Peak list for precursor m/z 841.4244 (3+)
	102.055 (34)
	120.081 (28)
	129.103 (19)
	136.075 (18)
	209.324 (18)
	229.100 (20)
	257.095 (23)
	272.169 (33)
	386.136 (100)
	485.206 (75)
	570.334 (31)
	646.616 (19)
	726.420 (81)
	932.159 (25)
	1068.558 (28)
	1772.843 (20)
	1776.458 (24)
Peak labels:
m/z 272.169: y2
m/z 570.334: y5
m/z 726.420: y7
m/z 257.095: b2
m/z 386.136: b3
m/z 485.206: b4
m/z 229.100: a2
m/z 102.055: imm(E)
Peptide call: C(+39.99)LEVLQASDNVLENLDGVANLPR
Probability correct: 40%

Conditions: Sample from Mus musculus. Sample details: strain: C57BL/6J; material: hippocampus; time: 7 days after status epilepticus induction. Protease used: trypsin. Instrument of acquisition: Q Exactive.